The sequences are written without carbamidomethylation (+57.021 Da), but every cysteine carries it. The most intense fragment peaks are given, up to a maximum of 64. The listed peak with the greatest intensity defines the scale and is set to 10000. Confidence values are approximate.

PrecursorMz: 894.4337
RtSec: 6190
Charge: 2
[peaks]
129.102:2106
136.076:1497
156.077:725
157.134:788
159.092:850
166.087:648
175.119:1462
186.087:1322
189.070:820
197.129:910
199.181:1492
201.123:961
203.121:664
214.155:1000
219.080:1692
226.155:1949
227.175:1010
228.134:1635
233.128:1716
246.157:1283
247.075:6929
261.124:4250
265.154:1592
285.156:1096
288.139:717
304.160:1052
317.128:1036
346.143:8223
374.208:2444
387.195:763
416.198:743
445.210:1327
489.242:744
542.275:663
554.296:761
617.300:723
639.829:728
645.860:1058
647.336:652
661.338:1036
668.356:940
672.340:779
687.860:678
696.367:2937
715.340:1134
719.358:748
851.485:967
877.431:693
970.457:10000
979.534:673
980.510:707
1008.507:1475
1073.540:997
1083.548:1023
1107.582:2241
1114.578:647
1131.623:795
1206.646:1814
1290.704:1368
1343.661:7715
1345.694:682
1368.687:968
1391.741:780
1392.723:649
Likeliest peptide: DMVVPYLPGTPEQDAR - firm
Modifications: none | Precursor mass error: -1.8 ppm | Bond coverage: 9 of 15 | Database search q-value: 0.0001 | Protein's organism: Nematostella vectensis | Precursor neutral mass: 1786.853 Da | Order not shown by the fragments: D1-M2, P5-Y6, P8-T10, P11-E12, Q13-D14
Fragment assignments:
970.457  y9+
346.143  b3+
1343.661  y12+
247.075  b2+
261.124  internal-PY
374.208  internal-PYL
233.128  internal-PY-CO
219.080  a2+
136.076  immonium Y
175.119  y1+
445.210  b4+
246.157  y2+
715.340  y6+
1083.548  y10+
1073.540  b10+
197.129  internal-VP
672.340  y12++
489.242  y4+

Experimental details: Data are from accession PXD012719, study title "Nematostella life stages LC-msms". The material is from Nematostella vectensis. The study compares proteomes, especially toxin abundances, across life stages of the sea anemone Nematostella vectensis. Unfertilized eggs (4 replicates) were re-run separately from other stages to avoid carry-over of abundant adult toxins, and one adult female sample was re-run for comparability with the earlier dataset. The peptides come from proteins digested with trypsin. Precursors were fragmented using HCD; instrument: Q Exactive.